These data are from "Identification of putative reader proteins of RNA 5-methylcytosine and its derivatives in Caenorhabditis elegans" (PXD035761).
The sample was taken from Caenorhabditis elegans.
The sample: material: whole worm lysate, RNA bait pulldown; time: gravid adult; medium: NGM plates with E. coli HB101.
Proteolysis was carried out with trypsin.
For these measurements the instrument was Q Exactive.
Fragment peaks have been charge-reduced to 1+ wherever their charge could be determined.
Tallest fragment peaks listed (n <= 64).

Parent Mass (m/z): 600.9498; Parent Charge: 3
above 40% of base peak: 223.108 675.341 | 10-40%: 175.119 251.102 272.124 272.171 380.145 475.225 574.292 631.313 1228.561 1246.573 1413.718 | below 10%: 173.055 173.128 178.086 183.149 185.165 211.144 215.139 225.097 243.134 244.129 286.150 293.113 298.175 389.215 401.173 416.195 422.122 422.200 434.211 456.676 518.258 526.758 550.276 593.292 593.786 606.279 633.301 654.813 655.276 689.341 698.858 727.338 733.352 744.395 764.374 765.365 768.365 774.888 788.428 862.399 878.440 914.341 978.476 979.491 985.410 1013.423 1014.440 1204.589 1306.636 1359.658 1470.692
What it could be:
1. SYELPDGQVITVGNER plus an aluminium ion in place of three protons (+23.958 Da), site not determined (highly likely, 90%)
Explained peaks: 223.108 is a2 | 675.341 is y6 | 475.225 is y4 | 251.102 is b2 | 380.145 is b3 | 574.292 is y5 | 175.119 is y1 | 914.341 is b8 | 1013.423 is b9 | 286.150 is y2-H2O | 215.139 is int. IT | 606.279 is y11 2+ | 211.144 is int. LP | 243.134 is int. EL | 788.428 is y7 | 183.149 is int. LP-CO | 293.113 is int. YE | 654.813 is y12 2+ | 422.122 is int. PD(+23.96)GQ | 401.173 is y3-NH3